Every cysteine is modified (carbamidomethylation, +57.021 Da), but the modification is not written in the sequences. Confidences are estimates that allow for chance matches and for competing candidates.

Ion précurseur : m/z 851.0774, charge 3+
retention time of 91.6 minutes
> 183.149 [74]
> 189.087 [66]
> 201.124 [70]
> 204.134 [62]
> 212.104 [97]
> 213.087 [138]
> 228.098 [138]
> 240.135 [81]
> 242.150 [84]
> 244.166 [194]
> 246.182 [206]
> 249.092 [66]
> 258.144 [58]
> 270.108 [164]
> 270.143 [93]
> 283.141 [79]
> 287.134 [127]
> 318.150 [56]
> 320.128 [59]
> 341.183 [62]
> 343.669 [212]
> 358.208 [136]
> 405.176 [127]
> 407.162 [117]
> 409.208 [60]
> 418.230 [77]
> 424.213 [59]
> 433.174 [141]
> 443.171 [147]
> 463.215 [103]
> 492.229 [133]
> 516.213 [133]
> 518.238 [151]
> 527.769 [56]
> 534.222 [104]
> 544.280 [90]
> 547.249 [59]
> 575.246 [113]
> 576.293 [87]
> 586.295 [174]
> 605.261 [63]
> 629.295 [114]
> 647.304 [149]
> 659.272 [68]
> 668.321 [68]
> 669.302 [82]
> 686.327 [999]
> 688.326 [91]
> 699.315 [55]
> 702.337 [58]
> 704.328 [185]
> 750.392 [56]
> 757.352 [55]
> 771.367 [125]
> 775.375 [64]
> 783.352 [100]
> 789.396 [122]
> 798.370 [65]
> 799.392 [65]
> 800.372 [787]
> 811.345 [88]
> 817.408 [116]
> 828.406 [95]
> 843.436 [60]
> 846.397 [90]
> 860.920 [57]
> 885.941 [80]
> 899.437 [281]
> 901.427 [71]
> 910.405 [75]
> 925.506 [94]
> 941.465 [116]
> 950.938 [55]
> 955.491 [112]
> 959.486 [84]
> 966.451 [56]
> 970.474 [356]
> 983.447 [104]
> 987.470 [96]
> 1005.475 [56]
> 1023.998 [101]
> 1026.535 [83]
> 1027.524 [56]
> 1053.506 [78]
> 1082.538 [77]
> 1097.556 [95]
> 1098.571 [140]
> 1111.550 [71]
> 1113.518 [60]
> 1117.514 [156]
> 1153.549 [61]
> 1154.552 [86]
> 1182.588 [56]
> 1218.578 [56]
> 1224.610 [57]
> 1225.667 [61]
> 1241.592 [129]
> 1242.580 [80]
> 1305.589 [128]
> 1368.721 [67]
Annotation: 244.166: y2 +PK; 358.208: y3 +N; 518.238: y4 +C; 686.327: y6 +PA; 343.669: y6++; 800.372: y7 +N; 899.437: y8 +V; 970.474: y9 +A; 1117.514: y10 +M[Oxidation]; 1305.589: y12 +ST; 240.135: b3 +AAP; 575.246: b6 +DGY; 846.397: b9 +TIG; 959.486: b10 +I; 341.183: y3-NH3; 669.302: y6-NH3; 783.352: y7-NH3; 1241.592: y12-CH4SO; 771.367: b8-H2O; 941.465: b10-H2O; 547.249: a6; 258.144: internal GIS; 270.108: internal PDG; 283.141: internal NPA; 318.150: internal M[Oxidation]AV; 320.128: internal TM[Oxidation]A; 407.162: internal STM[Oxidation]A; 433.174: internal PDGY; 443.171: internal NPAC; 534.222: internal PDGYT; 647.304: internal PDGYTI
Peptide: AAPDGYTIGISTVSTM[Oxidation]AVNPACNPK, 0.99
Modifications: oxidation on M16
Precursor mass error: +0.4 ppm
Matched intensity: 48%
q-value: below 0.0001
Protein's organism: Cupriavidus metallidurans
Order not fixed by the main ion series: A1-P3, D4-Y6, T7-G9, S11-V13, S14-T15, P20-A21, P24-K25

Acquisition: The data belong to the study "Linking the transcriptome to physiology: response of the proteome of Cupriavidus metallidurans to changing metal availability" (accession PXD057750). The biological material was derived from Cupriavidus metallidurans CH34. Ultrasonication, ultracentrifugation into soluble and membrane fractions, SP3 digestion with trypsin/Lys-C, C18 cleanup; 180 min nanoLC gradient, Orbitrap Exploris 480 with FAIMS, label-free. Recorded for this sample: medium: Tris-buffered mineral salt medium with sodium gluconate. Protease for the digest: trypsin. How were the spectra acquired? On Orbitrap Exploris 480, using HCD.